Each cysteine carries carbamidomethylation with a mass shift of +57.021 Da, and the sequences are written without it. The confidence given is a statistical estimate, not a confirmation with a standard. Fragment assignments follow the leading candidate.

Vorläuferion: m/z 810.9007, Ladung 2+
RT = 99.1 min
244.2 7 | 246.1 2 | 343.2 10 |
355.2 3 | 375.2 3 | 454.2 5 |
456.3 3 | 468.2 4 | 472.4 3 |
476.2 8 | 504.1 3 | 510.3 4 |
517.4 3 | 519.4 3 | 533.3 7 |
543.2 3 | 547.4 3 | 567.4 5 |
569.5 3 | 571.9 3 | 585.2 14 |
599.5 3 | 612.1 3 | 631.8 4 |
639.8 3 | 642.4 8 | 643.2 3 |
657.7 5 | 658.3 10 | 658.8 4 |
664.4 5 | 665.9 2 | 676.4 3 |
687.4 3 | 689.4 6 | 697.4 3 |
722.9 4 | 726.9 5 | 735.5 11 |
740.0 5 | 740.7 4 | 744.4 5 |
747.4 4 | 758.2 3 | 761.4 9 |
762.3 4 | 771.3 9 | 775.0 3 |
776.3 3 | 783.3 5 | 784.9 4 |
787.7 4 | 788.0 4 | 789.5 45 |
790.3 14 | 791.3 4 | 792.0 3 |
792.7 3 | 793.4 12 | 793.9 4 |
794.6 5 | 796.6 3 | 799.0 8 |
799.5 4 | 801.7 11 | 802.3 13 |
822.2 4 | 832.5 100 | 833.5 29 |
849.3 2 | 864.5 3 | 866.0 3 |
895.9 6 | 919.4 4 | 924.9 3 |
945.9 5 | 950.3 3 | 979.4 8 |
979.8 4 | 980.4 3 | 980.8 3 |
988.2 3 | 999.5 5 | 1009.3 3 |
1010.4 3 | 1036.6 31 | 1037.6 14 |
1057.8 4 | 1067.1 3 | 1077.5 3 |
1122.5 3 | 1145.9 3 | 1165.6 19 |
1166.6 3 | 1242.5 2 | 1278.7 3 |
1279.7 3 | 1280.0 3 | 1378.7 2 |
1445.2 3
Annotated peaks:
244.2,b2
246.1,y2
343.2,b3
375.2,y3
456.3,b4
476.2,y4
547.4,y5
567.4,b5-18
585.2,b5
642.4,b6
735.5,y7
761.4,a7
771.3,b7-18
789.5,b7
790.3,b7 iso1
801.7,p-18^2
832.5,y8
833.5,y8 iso1
1036.6,y10
1037.6,y10 iso1
1165.6,y11
1166.6,y11 iso1
1278.7,y12
1279.7,y12 iso1
Likeliest peptide: GWVLEGFPSTATEAR
P(correct): 0.99
PTMs: none; Formula: C73H109N19O23; Theoretical neutral mass: 1619.7944 Da; Explained intensity: 54%; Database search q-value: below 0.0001; Source protein: Adenylate kinase (AB1Y20_022915, A0AB34JBK0); Neutral mass: 1619.787 Da

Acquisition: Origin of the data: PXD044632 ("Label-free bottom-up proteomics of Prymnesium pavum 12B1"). Source organism: Prymnesium parvum. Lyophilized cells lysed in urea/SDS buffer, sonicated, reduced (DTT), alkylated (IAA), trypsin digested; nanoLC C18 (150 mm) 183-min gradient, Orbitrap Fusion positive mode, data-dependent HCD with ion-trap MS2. Experimental condition: strain: 12B1; material: lyophilized cell pellet; extract: tryptic peptides (urea/SDS lysate). The sample was digested using trypsin. The fragmentation method was CID, and the measurements were made on Orbitrap Fusion. Fragment m/z values are accurate only to about 0.5.